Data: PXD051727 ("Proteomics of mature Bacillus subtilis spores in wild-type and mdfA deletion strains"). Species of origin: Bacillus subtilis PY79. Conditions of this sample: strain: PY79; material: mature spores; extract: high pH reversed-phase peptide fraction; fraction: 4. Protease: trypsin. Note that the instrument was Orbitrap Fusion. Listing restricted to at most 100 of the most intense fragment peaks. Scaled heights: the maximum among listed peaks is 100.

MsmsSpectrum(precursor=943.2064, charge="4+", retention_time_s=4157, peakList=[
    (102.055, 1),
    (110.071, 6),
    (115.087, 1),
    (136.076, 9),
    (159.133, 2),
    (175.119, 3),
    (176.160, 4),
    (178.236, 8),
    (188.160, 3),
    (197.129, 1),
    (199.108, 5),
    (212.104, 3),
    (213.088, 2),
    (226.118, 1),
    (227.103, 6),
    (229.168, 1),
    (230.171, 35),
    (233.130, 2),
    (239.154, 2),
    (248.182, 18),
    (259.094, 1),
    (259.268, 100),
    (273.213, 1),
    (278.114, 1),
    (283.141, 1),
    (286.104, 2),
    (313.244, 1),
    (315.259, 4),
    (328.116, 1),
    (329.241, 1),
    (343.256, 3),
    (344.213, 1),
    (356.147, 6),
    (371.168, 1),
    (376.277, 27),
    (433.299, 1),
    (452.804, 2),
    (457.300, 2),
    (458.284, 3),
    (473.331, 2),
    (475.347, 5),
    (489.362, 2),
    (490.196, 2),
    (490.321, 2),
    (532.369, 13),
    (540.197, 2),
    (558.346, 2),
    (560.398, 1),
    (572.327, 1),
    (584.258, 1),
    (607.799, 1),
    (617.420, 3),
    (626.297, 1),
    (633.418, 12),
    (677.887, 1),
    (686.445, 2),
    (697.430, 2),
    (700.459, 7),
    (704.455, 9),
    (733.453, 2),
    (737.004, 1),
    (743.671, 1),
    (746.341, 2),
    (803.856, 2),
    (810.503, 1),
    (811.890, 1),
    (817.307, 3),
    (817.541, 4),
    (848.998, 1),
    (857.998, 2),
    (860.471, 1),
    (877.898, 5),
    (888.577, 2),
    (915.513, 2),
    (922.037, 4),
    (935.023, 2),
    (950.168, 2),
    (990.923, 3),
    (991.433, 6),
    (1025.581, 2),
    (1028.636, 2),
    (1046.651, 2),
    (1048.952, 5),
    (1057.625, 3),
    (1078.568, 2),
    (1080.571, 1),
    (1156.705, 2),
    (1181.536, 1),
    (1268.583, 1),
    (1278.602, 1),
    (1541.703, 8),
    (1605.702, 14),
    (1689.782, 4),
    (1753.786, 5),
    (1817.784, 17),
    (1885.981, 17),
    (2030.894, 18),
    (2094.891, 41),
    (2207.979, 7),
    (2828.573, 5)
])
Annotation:
ion	m/z
y1 +K[+229.1629]	376.277
y2 +V	475.347
y3 +G	532.369
y4 +T	633.418
y5 +A	704.455
y6 +L	817.541
y7 +A	888.577
y9 +GT	1046.651
b1 +[+229.1629]-N	344.213
b2 +L	457.300
b3 +T	558.346
b9	1278.602
b12 +PDD	1605.702
b14 +PD	1817.784
b15^2 +Y	990.923
b16 +N	2094.891
b17 +I	2207.979
y5-H2O	686.445
y9-H2O	1028.636
b12-CH4SO	1541.703
b14-CH4SO	1753.786
b16-CH4SO	2030.894
int(PDD)	328.116
int(PDYN)	490.196
int(PDDPD)	540.197
H immonium	110.071
Y immonium	136.076
intact tag	230.171
Proposed sequence: [+229.1629]-NLTGM[+15.9949]M[+15.9949]MTHPDDPDYNITDSAAAGTALATGVK[+229.1629] (confidence 40%) / [+229.1629]-NLTGM[+15.9949]MM[+15.9949]THPDDPDYNITDSAAAGTALATGVK[+229.1629] (confidence 35%) / [+229.1629]-NLTGMM[+15.9949]M[+15.9949]THPDDPDYNITDSAAAGTALATGVK[+229.1629] (confidence 25%)
From protein: Alkaline phosphatase 4 (phoA, P19406); Organism: Bacillus subtilis; Observed mass: 3768.796 Da